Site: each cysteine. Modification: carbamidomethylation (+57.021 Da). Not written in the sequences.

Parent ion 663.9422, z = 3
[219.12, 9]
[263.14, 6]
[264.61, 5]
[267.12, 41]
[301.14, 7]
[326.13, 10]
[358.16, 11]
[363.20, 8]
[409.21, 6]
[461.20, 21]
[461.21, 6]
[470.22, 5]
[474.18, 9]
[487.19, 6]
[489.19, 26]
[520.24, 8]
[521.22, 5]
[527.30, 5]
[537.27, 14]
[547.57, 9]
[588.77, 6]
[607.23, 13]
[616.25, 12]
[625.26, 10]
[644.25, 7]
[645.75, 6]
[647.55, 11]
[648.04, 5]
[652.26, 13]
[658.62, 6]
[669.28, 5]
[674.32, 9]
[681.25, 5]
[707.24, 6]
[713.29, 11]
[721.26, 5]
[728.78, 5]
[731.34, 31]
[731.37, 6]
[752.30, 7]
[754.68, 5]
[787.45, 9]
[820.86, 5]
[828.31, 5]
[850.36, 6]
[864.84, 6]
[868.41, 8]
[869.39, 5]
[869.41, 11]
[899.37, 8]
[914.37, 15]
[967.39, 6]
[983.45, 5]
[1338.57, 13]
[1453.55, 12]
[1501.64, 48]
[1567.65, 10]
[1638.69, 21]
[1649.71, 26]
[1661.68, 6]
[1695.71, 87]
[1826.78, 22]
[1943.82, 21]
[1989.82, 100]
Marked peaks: y3+ +FS[Formyl]K = 409.21, y4+ +Q = 537.27, y5+ +H = 674.32, y6+ +G = 731.34, y7+ +H = 868.41, y10+ +YCF = 1338.57, y11+ +Y = 1501.64, y12+ +H = 1638.69, y13+ +G = 1695.71, y14+ +M = 1826.78, b4+ = 489.19, b5+ +Y = 652.26, b11+ = 1453.55, b13++ +QF = 864.84, y4-NH3+ = 520.24, a2+ = 267.12, a4+ = 461.20, precursor+ = 1989.82, internal MGH = 326.13
ID: YMGHYYCFHGHQFS[Formyl]K
Probability: 0.90
Modifications: formylation on S14; Calculated monoisotopic mass: 1988.8087 Da; Precursor error: -2.0 ppm; Explained intensity: 58%

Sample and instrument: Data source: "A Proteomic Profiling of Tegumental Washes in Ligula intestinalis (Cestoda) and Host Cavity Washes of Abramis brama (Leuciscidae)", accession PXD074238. The study characterises the host–parasite interface between Ligula intestinalis plerocercoids and their fish host, the common bream. Proteomes of tegumental washes from the parasite surface and of body cavity washes from infected and uninfected bream were compared, with each sample run in duplicate. Experimental condition: extract: PBS wash with protease inhibitors. Proteins were cut into peptides with trypsin. Spectra from timsTOF Pro.